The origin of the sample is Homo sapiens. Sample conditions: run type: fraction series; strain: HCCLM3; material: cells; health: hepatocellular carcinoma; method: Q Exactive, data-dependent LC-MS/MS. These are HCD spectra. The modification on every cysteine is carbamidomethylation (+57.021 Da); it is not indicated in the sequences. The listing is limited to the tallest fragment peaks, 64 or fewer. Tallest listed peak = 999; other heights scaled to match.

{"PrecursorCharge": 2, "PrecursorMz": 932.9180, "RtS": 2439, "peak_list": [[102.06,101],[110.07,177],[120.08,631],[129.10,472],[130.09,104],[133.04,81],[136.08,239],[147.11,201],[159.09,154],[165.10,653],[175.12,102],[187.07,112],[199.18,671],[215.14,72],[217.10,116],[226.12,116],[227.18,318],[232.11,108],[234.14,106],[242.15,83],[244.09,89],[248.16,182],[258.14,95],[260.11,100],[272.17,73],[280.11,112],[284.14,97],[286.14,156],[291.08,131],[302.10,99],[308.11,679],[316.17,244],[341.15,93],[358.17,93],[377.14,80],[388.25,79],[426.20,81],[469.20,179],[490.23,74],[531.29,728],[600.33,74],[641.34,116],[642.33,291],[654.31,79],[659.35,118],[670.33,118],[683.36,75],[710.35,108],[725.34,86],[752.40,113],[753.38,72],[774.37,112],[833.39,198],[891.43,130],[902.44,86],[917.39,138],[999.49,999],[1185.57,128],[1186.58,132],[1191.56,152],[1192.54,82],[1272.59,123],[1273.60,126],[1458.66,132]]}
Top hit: FCVGESWPQDQPWTK 99%
Chemical formula: C85H117N21O25S; Share of listed intensity explained: 57%; Bond coverage: 11 of 14; From protein: Interferon regulatory factor 3 (IRF3, Q14653); Observed mass: 1863.821 Da; Residues whose order the peaks leave open: F1-C2, G4-E5, P12-W13
Annotated peaks: immonium E 102.06 | immonium F 120.08 | y1-H2O 129.10 | y1-NH3 130.09 | immonium C(cam) 133.04 | y1 147.11 | immonium W 159.09 | internal-GE 187.07 | internal-PQ 226.12 | internal-CV-CO 232.11 | internal-QD 244.09 | y2 248.16 | internal-CV 260.11 | a2 280.11 | internal-WP 284.14 | internal-VGE 286.14 | b2 308.11 | internal-PQD 341.15 | internal-PQDQ 469.20 | y4 531.29 | y5-H2O 641.34 | y5-NH3 642.33 | y5 659.35 | y6 774.37 | y7 902.44 | y8 999.49 | y9 1185.57 | y10 1272.59 | y10 iso1 1273.60 | y12 1458.66